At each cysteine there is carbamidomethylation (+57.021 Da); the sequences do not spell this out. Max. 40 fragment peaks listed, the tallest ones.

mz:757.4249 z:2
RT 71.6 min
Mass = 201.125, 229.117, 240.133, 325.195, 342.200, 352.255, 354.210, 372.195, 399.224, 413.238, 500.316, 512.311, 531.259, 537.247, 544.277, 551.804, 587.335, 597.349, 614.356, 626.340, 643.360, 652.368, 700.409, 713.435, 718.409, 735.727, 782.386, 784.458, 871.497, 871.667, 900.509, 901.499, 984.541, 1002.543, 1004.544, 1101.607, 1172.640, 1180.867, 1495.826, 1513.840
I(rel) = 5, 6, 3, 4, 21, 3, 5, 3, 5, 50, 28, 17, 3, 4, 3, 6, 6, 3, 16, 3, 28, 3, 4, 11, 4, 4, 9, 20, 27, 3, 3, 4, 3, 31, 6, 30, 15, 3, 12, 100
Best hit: DLLAVMSAVNPQKK - 99%
Mods: none | Calculated mass: 1512.8334 Da | Bonds covered: 9 of 13 | Measured neutral mass: 1512.835 Da
Peak assignments: 201.125 (a2); 229.117 (b2); 342.200 (b3); 354.210 (PQK internal); 413.238 (b4); 500.316 (y4); 512.311 (b5); 614.356 (y5); 643.360 (b6); 713.435 (y6); 784.458 (y7); 871.497 (y8); 984.541 (y9-H2O); 1002.543 (y9); 1101.607 (y10); 1172.640 (y11); 1513.840 (precursor)

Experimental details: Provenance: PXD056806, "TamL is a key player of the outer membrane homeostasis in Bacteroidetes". Biological source: Flavobacterium johnsoniae. Conditions of this sample: medium: CYE medium. Protein digestion was performed with trypsin. Source instrument: timsTOF Pro.